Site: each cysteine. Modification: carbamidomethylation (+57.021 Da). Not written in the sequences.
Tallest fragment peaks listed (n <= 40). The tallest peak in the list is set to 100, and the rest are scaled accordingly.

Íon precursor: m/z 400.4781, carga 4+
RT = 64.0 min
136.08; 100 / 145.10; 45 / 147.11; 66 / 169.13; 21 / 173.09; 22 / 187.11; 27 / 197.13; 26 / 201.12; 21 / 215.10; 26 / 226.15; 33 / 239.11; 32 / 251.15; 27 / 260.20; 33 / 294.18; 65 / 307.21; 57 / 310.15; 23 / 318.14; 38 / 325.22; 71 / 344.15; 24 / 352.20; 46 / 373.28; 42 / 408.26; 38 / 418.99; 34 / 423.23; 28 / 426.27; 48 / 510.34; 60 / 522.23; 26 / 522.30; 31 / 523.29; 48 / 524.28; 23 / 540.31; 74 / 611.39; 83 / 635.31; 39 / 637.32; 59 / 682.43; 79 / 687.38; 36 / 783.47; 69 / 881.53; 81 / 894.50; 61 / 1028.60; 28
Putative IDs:
  KPVTNFETATHLLK (0.99)
Molecular formula: C73H119N19O21; Theoretical neutral mass: 1597.8828 Da; Error: +0.3 ppm; Intensity explained: 68%; Bonds covered: 12 of 13; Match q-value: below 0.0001; Protein: Amino acid transporter transmembrane domain-containing protein (g.17538, A0A1B6GB63); Precursor neutral mass: 1597.883 Da; Residues the ladder does not order: K1-P2
Annotated peaks: 147.11 -> y1 | 260.20 -> y2 | 373.28 -> y3 | 510.34 -> y4 | 611.39 -> y5 | 682.43 -> y6 | 783.47 -> y7 | 226.15 -> b2 | 325.22 -> b3 | 426.27 -> b4 | 540.31 -> b5 | 687.38 -> b6 | 894.50 -> y8-H2O | 307.21 -> b3-H2O | 408.26 -> b4-H2O | 522.30 -> b5-H2O | 523.29 -> b5-NH3 | 145.10 -> int. TA-CO | 169.13 -> int. PV-CO | 173.09 -> int. TA | 197.13 -> int. PV | 201.12 -> int. VT | 239.11 -> int. TH | 251.15 -> int. HL | 310.15 -> int. ATH | 352.20 -> int. THL | 423.23 -> int. ATHL

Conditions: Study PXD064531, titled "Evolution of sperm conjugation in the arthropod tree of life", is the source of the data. Recorded for this sample: organism: Cuerna striata; material: spermatostyles (pooled from several males); extract: SDS-PAGE gel slice, in-gel tryptic digest; fraction: gel slice 4. The digest was prepared with trypsin. What were the spectra measured on? Orbitrap Fusion Lumos.